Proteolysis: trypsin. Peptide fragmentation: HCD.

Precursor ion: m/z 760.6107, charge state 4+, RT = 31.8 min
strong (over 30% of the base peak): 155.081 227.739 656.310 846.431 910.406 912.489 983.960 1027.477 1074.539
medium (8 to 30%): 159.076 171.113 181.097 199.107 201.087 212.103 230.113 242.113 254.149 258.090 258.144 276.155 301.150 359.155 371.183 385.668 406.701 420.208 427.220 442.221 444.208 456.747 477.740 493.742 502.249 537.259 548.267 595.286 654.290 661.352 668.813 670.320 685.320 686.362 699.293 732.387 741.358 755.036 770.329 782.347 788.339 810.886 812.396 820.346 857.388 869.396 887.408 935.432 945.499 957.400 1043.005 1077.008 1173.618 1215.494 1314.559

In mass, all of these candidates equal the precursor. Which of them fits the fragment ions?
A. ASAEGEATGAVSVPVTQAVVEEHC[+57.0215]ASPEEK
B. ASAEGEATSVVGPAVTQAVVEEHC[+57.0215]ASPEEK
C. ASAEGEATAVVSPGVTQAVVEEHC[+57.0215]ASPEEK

(C)
The b and y ion matches total 11 for A, 10 for B and 18 for C.

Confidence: 99%
Labelled peaks:
mz,ion
159.08,b(2)
212.10,b(3)-H2O
230.11,b(3)
242.11,internal SPG
254.15,internal PGV
258.14,y(2)-H2O
276.16,y(2)
301.15,internal TQA
359.16,b(4)
502.25,y(4)
656.31,y(18)^3
685.32,y(19)^3
699.29,b(8)-H2O
770.33,b(9)-H2O
788.34,b(9)
820.35,y(7)
857.39,y(15)^2
869.40,b(10)-H2O
887.41,b(10)
935.43,y(17)^2
957.40,y(8)
983.96,y(18)^2
1027.48,y(19)^2
1077.01,y(20)^2
1215.49,y(10)
1314.56,y(11)
Further peaks fit a co-eluting peptide: EPAPC[+57.0215]VQQPTVEVNALQTGDK/3 at m/z 761.04, with y(4) 420.21, y(5) 548.27, b(6) 654.29, y(6) 661.35, y(7) 732.39, b(7) 782.35, y(8) 846.43, b(8) 910.41, y(9) 945.50, y(10) 1074.54